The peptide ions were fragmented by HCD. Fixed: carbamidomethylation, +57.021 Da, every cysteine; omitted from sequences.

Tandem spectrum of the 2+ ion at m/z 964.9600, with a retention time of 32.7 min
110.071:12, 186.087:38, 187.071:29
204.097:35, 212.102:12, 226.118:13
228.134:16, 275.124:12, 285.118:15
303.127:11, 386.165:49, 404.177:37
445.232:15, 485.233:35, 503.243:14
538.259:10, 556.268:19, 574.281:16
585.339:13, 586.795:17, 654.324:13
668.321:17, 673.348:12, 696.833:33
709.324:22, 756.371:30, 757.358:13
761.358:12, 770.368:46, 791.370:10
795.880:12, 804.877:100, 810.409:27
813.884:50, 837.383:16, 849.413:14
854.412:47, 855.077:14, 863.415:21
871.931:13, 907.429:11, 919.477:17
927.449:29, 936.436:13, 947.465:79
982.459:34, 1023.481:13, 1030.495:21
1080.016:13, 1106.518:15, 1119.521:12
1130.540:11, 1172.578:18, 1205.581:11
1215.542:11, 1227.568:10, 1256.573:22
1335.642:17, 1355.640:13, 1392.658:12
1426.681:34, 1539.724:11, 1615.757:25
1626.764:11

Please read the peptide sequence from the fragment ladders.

The precursor is at m/z 964.9600, its charge is 2+, and its neutral mass is 1927.905 Da.

From a start of water plus a proton (19.018), the y ions read from the C-terminal end:
y2 204.097: +185.079 = a gap that could be A + N, or G + Q
y ion 757.358: +553.261 = a gap, not read here
y ion 982.459: +225.101 = a gap that could be P + Q
y ion 1119.521: +137.062 = H
y ion 1256.573: +137.052 = H
y ion 1355.640: +99.067 = V
y ion 1426.681: +71.041 = A
From the final y ion to the full peptide (MH+): 502.23 = a gap, not read here

For the b series, read from the N-terminus and start from a proton (1.007):
b ion 303.127: +302.120 = a gap, not read here
b ion 404.177: +101.050 = T
b ion 503.243: +99.066 = V
b ion 574.281: +71.038 = A
b ion 673.348: +99.067 = V
b ion 810.409: +137.061 = H
b ion 947.465: +137.056 = H
b ion 1172.578: +225.113 = a gap that could be P + Q
b ion 1335.642: +163.064 = Y
b ion 1392.658: +57.016 = G
b ion 1539.724: +147.066 = F
b ion 1626.764: +87.040 = S
Delta (MH+ - H2O - last b): 284.14 = a gap that could be F + H

From b 1626.764, y 204.097 and the neutral mass: 99.06 = V

What the steps support is (302.120 Da)TVAVHH(225.113 Da)YGFSV(185.079 Da); they leave the rest open.

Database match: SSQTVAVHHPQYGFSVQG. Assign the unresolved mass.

- SSQ: calculated 302.123, observed 302.120
- PQ: calculated 225.111, observed 225.113
- QG: calculated 185.080, observed 185.079
The whole peptide comes to 1927.918 Da, against 1927.905 measured.

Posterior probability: 0.99
Marked peaks: 110.071 (Imm-H), 186.087 (y2-H2O), 187.071 (y2-NH3), 204.097 (y2), 226.118 (int(PQ)), 228.134 (int(VQ)), 275.124 (int(HH)), 285.118 (b3-H2O), 303.127 (b3), 386.165 (b4-H2O), 404.177 (b4), 445.232 (int(AVHH)), 485.233 (b5-H2O), 503.243 (b5), 556.268 (b6-H2O), 574.281 (b6), 586.795 (b11^2+), 668.321 (b12^2+), 673.348 (b7), 696.833 (b13^2+), 757.358 (y7), 761.358 (b14-H2O^2+), 770.368 (b14^2+), 804.877 (b15-H2O^2+), 810.409 (b8), 813.884 (b15^2+), 854.412 (b16-H2O^2+), 863.415 (b16^2+), 919.477 (a9), 927.449 (b17^2+), 947.465 (b9), 982.459 (y9), 1119.521 (y10), 1172.578 (b11), 1256.573 (y11), 1335.642 (b12), 1355.640 (y12), 1392.658 (b13), 1426.681 (y13), 1539.724 (b14), 1626.764 (b15)